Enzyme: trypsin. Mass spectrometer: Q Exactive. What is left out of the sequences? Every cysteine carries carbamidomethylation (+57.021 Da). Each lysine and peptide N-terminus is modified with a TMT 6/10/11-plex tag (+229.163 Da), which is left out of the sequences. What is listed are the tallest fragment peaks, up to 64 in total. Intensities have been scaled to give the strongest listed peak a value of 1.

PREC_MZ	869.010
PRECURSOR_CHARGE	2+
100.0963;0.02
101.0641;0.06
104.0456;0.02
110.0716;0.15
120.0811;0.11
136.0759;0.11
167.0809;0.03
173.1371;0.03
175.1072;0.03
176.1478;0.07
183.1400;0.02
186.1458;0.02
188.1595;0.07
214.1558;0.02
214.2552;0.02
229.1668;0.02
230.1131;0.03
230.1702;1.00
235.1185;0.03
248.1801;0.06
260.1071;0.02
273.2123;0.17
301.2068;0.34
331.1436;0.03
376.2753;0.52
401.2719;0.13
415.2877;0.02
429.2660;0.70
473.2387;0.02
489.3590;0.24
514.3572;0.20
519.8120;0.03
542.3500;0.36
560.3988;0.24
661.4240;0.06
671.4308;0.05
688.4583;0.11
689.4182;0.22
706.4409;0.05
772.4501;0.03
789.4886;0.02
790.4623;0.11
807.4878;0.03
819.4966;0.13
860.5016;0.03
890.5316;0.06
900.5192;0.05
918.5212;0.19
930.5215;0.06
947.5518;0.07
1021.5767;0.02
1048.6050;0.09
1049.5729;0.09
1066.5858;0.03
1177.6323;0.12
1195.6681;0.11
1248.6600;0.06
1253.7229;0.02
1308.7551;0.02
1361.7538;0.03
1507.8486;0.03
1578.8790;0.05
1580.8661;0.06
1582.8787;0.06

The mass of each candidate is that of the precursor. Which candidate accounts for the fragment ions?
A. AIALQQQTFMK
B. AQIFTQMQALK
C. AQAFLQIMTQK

Which one? B, AQIFTQMQALK.

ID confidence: 99%
Explained peaks: {"120.0811": "Imm-F", "230.1131": "internal TQ", "230.1702": "whole tag", "260.1071": "internal QM", "273.2123": "a1", "301.2068": "b1", "331.1436": "internal MQA", "376.2753": "y1", "401.2719": "a2", "429.2660": "b2", "489.3590": "y2", "514.3572": "a3", "542.3500": "b3", "560.3988": "y3", "661.4240": "a4", "671.4308": "y4-NH3", "688.4583": "y4", "689.4182": "b4", "772.4501": "b5-H2O", "790.4623": "b5", "819.4966": "y5", "860.5016": "p-NH3++", "890.5316": "a6", "900.5192": "b6-H2O", "918.5212": "b6", "930.5215": "y6-NH3", "947.5518": "y6", "1021.5767": "a7", "1048.6050": "y7", "1049.5729": "b7", "1177.6323": "b8", "1195.6681": "y8", "1248.6600": "b9", "1308.7551": "y9", "1361.7538": "b10"}